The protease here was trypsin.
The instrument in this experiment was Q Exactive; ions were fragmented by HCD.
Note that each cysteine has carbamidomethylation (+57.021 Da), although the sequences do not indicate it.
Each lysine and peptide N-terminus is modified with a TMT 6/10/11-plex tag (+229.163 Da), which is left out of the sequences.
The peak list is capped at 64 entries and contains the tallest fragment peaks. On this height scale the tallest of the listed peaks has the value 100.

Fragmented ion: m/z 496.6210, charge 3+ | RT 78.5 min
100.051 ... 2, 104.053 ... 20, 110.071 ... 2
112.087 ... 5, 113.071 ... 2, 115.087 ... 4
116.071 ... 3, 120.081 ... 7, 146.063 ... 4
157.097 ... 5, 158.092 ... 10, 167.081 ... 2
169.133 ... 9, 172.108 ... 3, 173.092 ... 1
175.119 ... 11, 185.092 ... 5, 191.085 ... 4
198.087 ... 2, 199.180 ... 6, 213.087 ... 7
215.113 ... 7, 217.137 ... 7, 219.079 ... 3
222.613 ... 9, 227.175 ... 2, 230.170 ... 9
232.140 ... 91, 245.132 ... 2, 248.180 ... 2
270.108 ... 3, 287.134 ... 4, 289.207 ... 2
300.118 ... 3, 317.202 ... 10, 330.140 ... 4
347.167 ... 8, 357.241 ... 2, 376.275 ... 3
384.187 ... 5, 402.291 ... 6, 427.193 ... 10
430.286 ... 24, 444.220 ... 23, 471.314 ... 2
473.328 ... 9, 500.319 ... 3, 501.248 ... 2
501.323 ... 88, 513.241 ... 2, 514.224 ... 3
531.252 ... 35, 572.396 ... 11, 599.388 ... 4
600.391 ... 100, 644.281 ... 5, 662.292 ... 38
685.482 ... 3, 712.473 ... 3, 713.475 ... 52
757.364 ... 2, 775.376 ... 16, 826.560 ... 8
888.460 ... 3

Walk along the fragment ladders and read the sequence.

Precursor (3+) at m/z 496.6210: neutral mass 1486.841 Da.

The y ions, taken from the C-terminus, build up from water plus a proton (19.018):
y1 175.119: +156.101 = R
y2 232.140: +57.021 = G
y3 347.167: +115.027 = D
y4 444.220: +97.053 = P
y5 531.252: +87.032 = S
y6 662.292: +131.040 = M
y7 775.376: +113.084 = L/I
y8 888.460: +113.084 = L/I
From: last y ion; to: whole peptide (MH+); difference: 599.39 = a gap, not read here

b series, N-terminal end first, starting from the mass of a proton (1.007):
b1 317.202: +316.195 = S with the terminal +229.16
b2 430.286: +113.084 = L/I
b3 501.323: +71.037 = A
b4 600.391: +99.068 = V
b5 713.475: +113.084 = L/I
b6 826.560: +113.085 = L/I

Peptide matched to the spectrum: SLAVLLMSPDGR, computed mass 1486.838 Da. Caveat: nothing in these steps tells L from I.

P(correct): 99%
Peak annotations: 104.053 is imm. M, 112.087 is imm. R-NH3, 157.097 is internal SP-CO, 158.092 is y1-NH3, 167.081 is internal SP-H2O, 175.119 is y1, 185.092 is internal SP, 191.085 is internal MS-CO, 199.180 is internal LL-CO, 213.087 is internal PD, 215.113 is y2-NH3, 217.137 is internal LM-CO, 219.079 is internal MS, 222.613 is y4²⁺, 227.175 is internal LL, 230.170 is tag ion, 232.140 is y2, 245.132 is internal LM, 270.108 is internal PDG, 289.207 is a1, 300.118 is internal SPD, 317.202 is b1, 330.140 is y3-NH3, 347.167 is y3, 402.291 is a2, 427.193 is y4-NH3, 430.286 is b2, 444.220 is y4, 473.328 is a3, 501.323 is b3, 513.241 is y5-H2O, 514.224 is y5-NH3, 531.252 is y5, 572.396 is a4, 600.391 is b4, 644.281 is y6-H2O, 662.292 is y6, 685.482 is a5, 713.475 is b5, 757.364 is y7-H2O, 775.376 is y7, 826.560 is b6, 888.460 is y8